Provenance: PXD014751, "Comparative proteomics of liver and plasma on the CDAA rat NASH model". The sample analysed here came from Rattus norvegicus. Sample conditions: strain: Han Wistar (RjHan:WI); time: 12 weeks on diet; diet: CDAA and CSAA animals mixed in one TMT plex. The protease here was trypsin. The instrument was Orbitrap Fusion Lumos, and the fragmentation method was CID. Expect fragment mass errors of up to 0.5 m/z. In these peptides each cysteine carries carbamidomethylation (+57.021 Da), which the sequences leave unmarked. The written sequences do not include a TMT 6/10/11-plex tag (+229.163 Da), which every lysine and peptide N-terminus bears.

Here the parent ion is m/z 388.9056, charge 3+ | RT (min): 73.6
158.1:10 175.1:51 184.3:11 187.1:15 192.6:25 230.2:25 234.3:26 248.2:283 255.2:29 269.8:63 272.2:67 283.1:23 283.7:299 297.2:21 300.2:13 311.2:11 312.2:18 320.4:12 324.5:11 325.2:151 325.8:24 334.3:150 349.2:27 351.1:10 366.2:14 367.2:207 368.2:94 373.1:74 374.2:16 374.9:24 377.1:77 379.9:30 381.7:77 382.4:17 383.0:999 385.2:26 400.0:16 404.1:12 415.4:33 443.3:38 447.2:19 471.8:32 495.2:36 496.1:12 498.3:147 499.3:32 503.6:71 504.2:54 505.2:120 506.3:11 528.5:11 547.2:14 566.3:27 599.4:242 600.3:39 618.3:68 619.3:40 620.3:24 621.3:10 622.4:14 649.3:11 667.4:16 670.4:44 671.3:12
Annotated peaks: 175.1: y_1 +R, 272.2: y_2 +P, 385.2: y_3 +L, 498.3: y_4 +I, 599.4: y_5 +T, 670.4: y_6 +A, 367.2: b_1 +H, 495.2: b_2 +Q, 248.2: b_2++, 566.3: b_3 +A, 283.7: b_3++, 334.3: b_4++ +T, 255.2: y_2-NH3, 325.2: b_4-H2O++, 383.0: precursor-H2O+++, 496.1: b_2 iso1, 499.3: y_4 iso1, 600.3: y_5 iso1, 671.3: y_6 iso1
Interpretation: HQATILPR, 99%
Mods: only the fixed ones | Mass error: -2.4 ppm | Explained intensity: 67% | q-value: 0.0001 | Order not fixed by the main ion series: none